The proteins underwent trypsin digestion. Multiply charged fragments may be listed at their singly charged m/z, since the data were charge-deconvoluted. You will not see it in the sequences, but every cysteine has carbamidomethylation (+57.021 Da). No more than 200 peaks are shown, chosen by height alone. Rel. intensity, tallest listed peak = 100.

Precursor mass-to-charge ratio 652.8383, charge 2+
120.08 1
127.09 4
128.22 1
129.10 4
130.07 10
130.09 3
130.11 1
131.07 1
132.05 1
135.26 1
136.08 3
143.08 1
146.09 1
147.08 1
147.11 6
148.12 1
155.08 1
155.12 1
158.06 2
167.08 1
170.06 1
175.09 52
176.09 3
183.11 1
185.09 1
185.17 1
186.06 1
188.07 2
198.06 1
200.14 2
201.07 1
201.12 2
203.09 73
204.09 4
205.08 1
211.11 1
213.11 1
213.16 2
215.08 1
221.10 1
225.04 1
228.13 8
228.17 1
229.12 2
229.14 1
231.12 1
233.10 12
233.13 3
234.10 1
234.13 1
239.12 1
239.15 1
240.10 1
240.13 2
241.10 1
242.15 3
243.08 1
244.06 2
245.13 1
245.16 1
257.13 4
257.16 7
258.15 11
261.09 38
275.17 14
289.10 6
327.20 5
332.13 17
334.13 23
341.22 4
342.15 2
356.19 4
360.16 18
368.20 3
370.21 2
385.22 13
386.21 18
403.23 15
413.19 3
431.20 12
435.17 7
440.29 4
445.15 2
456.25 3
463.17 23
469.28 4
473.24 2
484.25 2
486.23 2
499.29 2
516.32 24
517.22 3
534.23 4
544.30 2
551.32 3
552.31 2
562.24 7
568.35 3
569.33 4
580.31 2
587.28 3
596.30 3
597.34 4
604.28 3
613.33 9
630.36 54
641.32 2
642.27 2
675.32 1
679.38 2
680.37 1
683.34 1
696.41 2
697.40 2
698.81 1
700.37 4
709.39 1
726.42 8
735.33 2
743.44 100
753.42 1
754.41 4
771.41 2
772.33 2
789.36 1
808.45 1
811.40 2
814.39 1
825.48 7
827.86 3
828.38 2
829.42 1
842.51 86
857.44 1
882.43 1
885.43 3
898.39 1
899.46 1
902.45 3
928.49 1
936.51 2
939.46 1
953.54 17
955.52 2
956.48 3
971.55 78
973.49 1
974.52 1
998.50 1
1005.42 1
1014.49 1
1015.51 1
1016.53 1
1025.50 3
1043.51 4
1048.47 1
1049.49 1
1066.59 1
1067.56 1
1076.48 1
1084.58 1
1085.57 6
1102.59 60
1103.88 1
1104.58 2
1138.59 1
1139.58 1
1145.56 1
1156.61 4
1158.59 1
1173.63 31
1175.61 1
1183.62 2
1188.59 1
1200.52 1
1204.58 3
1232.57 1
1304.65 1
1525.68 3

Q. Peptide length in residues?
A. The peptide is 11 residues long.

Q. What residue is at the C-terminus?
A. It is lysine (K).

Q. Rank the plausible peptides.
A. MAMEVLNLQQK (99%)

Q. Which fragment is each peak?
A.
743.44 y6+
842.51 y7+
971.55 y8+
203.09 b2+
1102.59 y9+
630.36 y5+
175.09 a2+
261.09 internal ME
1173.63 y10+
516.32 y4+
463.17 b4+
334.13 b3+
386.21 y3-NH3+
360.16 internal MEV
953.54 y8-H2O+
332.13 internal AME
403.23 y3+
275.17 y2+
385.22 y3-H2O+
431.20 internal AMEV
233.10 internal ME-CO
258.15 y2-NH3+
613.33 y5-NH3+
228.13 internal LN
726.42 y6-NH3+
825.48 y7-NH3+
257.16 y2-H2O+
562.24 b5+
435.17 a4+
1085.57 y9-NH3+
147.11 y1+
327.20 internal VLN
257.13 internal QQ
129.10 y1-H2O+
356.19 internal NLQ
1156.61 y10-NH3+
469.28 internal LNLQ
341.22 internal LNL
440.29 internal VLNL
204.09 b2+ isotope
902.45 b8+
456.25 internal EVLN
176.09 a2+ isotope
130.09 y1-NH3+
242.15 internal LQ
229.12 internal EV
484.25 internal NLQQ
473.24 internal MEVL
499.29 y4-NH3+
201.12 internal EV-CO
342.15 internal MEV-H2O
445.15 b4-H2O+
213.16 internal VL
200.14 internal LN-CO
675.32 b6+
243.08 internal ME-H2O
789.36 b7+
185.17 internal VL-CO
211.11 internal EV-H2O
1084.58 y9-H2O+
234.10 internal ME-CO isotope
148.12 y1+ isotope
130.11 y1-H2O+ isotope

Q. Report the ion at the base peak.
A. m/z 743.44: y6+, the last 6 residues (LNLQQK), charge 1+.

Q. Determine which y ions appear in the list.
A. y1, y2, y3, y4, y5, y6, y7, y8, y9 and y10.

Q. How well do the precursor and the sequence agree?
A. Compared with the calculated m/z (652.8387), the error amounts to -0.6 ppm.